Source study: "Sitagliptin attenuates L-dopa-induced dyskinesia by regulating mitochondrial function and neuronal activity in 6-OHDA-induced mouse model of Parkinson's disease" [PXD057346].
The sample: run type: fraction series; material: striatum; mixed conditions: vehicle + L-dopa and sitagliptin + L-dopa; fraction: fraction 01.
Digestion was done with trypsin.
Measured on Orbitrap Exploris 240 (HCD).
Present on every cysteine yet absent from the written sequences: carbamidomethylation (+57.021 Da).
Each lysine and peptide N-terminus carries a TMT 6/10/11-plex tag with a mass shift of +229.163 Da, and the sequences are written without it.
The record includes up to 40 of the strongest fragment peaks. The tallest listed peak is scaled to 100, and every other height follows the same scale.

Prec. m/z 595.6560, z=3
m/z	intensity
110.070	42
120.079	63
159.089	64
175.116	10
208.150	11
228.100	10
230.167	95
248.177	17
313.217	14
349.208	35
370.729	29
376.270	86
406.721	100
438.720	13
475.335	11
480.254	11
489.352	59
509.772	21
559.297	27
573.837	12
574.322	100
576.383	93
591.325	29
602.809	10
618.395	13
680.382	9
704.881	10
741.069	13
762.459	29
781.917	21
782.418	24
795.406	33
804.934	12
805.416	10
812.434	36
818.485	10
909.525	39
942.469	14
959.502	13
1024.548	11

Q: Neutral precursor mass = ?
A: 1783.946 Da, from (m/z − 1.00728) × 3.

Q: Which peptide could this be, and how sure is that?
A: M[Oxidation]RLDDFWSLK [0.99]

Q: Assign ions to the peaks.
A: prec-CH4SO 3+ = 574.322, tag ion = 230.167, y3 = 576.383, y1 = 376.270, immonium W = 159.089, immonium F = 120.079, y2 = 489.352, y5 = 909.525, b5-CH4SO = 812.434, a1 = 349.208, y4 = 762.459, b6-CH4SO = 959.502, b5 2+ = 438.720, y6 = 1024.548, y9 2+ = 704.881